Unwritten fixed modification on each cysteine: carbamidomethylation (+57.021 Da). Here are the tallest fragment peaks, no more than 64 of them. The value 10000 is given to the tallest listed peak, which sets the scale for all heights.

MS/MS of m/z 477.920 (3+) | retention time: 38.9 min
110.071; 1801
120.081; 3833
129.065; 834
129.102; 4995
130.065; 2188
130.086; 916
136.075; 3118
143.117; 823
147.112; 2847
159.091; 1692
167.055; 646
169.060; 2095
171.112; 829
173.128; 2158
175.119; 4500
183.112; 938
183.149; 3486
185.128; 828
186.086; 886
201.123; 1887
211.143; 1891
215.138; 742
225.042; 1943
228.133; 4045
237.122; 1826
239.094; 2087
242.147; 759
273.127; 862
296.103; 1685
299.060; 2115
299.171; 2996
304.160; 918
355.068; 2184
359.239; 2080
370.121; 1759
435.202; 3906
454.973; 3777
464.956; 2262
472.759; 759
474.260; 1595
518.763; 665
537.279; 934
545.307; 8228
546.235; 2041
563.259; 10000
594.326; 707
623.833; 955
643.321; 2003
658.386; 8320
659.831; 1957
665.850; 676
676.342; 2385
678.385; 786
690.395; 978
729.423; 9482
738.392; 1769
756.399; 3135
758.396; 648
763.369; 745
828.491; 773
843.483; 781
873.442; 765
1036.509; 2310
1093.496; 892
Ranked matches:
1. IPKGSWSIQMER (99%)
Modifications: none
Chemical formula: C63H102N18O18S
Cleavages seen: 10 of 11
Protein's organism: Homo sapiens
Measured neutral mass: 1430.738 Da
Order not fixed by the main ion series: G4-S5
Ions assigned:
110.071; 1801 = n/a
120.081; 3833 = n/a
129.065; 834 = n/a
129.102; 4995 = n/a
130.065; 2188 = n/a
130.086; 916 = n/a
136.075; 3118 = n/a
143.117; 823 = n/a
147.112; 2847 = n/a
159.091; 1692 = Imm-W
167.055; 646 = n/a
169.060; 2095 = n/a
171.112; 829 = n/a
173.128; 2158 = n/a
175.119; 4500 = y1
183.112; 938 = n/a
183.149; 3486 = a2
185.128; 828 = n/a
186.086; 886 = n/a
201.123; 1887 = n/a
211.143; 1891 = b2
215.138; 742 = n/a
225.042; 1943 = n/a
228.133; 4045 = n/a
237.122; 1826 = n/a
239.094; 2087 = n/a
242.147; 759 = b5^2+
273.127; 862 = y4-H2O^2+
296.103; 1685 = n/a
299.060; 2115 = n/a
299.171; 2996 = n/a
304.160; 918 = y2
355.068; 2184 = n/a
359.239; 2080 = n/a
370.121; 1759 = n/a
435.202; 3906 = y3
454.973; 3777 = n/a
464.956; 2262 = n/a
472.759; 759 = n/a
474.260; 1595 = n/a
518.763; 665 = n/a
537.279; 934 = n/a
545.307; 8228 = n/a
546.235; 2041 = y4-NH3
563.259; 10000 = y4
594.326; 707 = n/a
623.833; 955 = n/a
643.321; 2003 = int. PKGSWS
658.386; 8320 = n/a
659.831; 1957 = y11^2+
665.850; 676 = n/a
676.342; 2385 = y5
678.385; 786 = n/a
690.395; 978 = n/a
729.423; 9482 = n/a
738.392; 1769 = b7-H2O
756.399; 3135 = b7
758.396; 648 = n/a
763.369; 745 = y6
828.491; 773 = n/a
843.483; 781 = n/a
873.442; 765 = n/a
1036.509; 2310 = n/a
1093.496; 892 = y9

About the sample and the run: organism=Homo sapiens. Fragmentation method: HCD.